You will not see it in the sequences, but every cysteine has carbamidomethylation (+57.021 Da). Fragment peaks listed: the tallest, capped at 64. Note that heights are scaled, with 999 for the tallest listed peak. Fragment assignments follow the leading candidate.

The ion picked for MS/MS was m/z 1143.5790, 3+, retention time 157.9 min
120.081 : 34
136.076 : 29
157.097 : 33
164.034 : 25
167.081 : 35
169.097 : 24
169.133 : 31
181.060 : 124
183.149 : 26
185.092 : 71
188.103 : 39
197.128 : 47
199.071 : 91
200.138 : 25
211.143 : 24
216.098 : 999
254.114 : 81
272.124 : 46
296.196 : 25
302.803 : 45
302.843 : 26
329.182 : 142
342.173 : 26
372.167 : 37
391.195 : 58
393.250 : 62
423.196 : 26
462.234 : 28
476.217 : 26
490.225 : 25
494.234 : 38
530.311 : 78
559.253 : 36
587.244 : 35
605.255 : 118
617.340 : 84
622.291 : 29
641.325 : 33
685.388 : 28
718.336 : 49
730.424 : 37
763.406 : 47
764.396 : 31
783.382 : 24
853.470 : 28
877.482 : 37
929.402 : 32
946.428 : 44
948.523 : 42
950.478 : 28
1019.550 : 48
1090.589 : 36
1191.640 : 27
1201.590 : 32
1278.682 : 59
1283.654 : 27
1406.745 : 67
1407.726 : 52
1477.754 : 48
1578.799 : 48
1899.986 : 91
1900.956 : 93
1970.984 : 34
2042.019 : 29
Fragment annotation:
- 216.098: b2
- 329.182: b3
- 605.255: internal PSSFAD
- 1899.986: y19
- 199.071: b2-NH3
- 617.340: y5
- 254.114: internal PSS-H2O
- 530.311: y4
- 185.092: internal PS
- 1406.745: y14
- 393.250: y3
- 1278.682: y12
- 1477.754: y15
- 1019.550: y9
- 1578.799: y16
- 197.128: y3^2
- 272.124: internal PSS
- 948.523: y8
- 188.103: a2
- 494.234: internal PSHTA
- 372.167: internal SHF
- 730.424: y6
- 877.482: y7
- 1090.589: y10
- 167.081: internal PS-H2O
- 120.081: Imm-F
- 1970.984: y20
- 157.097: internal PS-CO
- 2042.019: y21
- 950.478: y19^2
- 1191.640: y11
- 183.149: internal LP-CO
- 342.173: internal LNN
- 423.196: internal PSHT
- 490.225: internal PSSFA
- 211.143: internal LP
- 169.097: internal AP
Assignment: SQLPSSFADLNNIAAPSHTAGASTAAAFLSHFVK, probability 99%
PTMs: none | Formula: C153H234N42O48 | Calculated mass: 3427.7161 Da | Mass error: -0.3 ppm | Intensity explained: 73% | Neutral mass: 3427.715 Da | Residues whose order the peaks leave open: S1-Q2, P4-I13, P16-H18, G21-A22, F32-K34

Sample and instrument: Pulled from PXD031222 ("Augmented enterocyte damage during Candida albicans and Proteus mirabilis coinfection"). Species in the dataset: Candida albicans and Proteus mirabilis HI4320. The sample: strain: HI4320; medium: KBM cell culture medium; treatment: none (unconditioned medium); time: 5 h. The digest was prepared with trypsin. Tandem mass spectra were obtained on Q Exactive HF.